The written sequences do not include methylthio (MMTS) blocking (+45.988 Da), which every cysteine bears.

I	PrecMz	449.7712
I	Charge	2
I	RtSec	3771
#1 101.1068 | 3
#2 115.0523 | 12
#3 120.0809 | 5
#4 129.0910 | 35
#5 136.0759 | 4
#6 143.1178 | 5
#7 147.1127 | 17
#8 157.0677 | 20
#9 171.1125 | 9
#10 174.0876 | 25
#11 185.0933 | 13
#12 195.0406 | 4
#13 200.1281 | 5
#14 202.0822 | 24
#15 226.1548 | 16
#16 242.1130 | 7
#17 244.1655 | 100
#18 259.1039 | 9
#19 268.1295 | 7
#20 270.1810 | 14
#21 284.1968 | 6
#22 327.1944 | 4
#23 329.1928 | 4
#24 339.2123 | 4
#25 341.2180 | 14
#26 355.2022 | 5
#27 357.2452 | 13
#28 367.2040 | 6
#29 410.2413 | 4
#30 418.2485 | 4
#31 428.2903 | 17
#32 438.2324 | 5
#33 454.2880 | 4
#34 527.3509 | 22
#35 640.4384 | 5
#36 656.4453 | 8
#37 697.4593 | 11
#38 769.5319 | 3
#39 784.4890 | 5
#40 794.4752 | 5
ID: NSGLVALPK [99%]
Calculated mass: 897.5284 Da
Matched intensity: 65%
Bond coverage: 8 of 8
Matched peaks: 244.17 y2 | 174.09 a2 | 202.08 b2 | 527.35 y5 | 147.11 y1 | 428.29 y4 | 226.15 y2-H2O | 341.22 GLVA internal | 270.18 GLV internal | 357.25 y3 | 697.46 y7 | 171.11 GL internal | 259.10 b3 | 284.20 LVA internal | 640.44 y6 | 143.12 GL-CO internal | 784.49 y8 | 101.11 Imm-K

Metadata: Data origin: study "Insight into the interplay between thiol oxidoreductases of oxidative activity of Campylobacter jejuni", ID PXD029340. Species sampled: Campylobacter jejuni subsp. jejuni 81116. The study characterises the oxidative Dsb disulfide-bond system of Campylobacter jejuni, combining structural and biochemical work on two monomeric DsbA proteins. Comparative proteomics of periplasmic extracts compared wild-type cells with a double mutant lacking DsbA1 and C8J_1298, with three biological replicates each, to identify Dsb substrates. Recorded for this sample: strain: 81116; genome: CP000814; material: cells; extract: periplasmic proteins (osmotic shock, TCA precipitation); medium: BHI with 5% fetal bovine serum; time: 16-18 h; setting: microaerobic, 37 °C. Digested with trypsin. MS/MS acquired on Q Exactive.